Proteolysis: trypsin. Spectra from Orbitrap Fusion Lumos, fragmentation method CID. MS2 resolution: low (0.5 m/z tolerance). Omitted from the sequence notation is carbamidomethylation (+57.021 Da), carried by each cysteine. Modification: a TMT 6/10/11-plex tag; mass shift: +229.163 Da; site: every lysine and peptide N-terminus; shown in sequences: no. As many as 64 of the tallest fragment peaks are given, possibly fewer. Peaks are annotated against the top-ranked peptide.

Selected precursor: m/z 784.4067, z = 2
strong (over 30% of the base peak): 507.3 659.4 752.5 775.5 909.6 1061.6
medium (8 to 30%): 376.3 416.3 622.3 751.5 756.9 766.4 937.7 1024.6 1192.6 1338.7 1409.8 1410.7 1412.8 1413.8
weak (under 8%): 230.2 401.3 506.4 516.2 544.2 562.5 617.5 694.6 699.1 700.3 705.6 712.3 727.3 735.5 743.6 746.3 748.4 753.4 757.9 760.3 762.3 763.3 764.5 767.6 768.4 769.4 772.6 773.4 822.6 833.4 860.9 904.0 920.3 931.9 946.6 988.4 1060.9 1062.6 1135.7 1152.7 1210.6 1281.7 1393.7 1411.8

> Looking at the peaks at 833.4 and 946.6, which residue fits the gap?
The peaks are 113.2 apart, matching leucine or isoleucine (L/I) with residue mass 113.1.

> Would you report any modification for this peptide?
None to report.

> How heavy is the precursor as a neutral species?
Neutral mass: 1566.799 Da; formula: (m/z − 1.00728) × 2.

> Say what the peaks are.
376.3: y1 +K
507.3: y2 +M
622.3: y3 +D
735.5: y4 +L
822.6: y5 +S
909.6: y6 +S
1024.6: y7 +D
1152.7: y8 +Q
1281.7: y9 +E
416.3: b2 +GE
544.2: b3 +Q
659.4: b4 +D
746.3: b5 +S
833.4: b6 +S
946.6: b7 +L
1061.6: b8 +D
1192.6: b9 +M
1135.7: y8-NH3
775.5: p-H2O++
1062.6: b8 iso1

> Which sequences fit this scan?
GEQDSSLDMK
Certainty: 0.99
Close rivals: -

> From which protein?
Centrosomal protein of 85 kDa-like (CEP85L, Q5SZL2), residues 139 to 148.

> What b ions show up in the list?
b2, b3, b4, b5, b6, b7, b8 and b9.

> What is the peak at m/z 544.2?
The ion at m/z 544.2 is b3, corresponding to the first 3 residues (GEQ), charge 1+.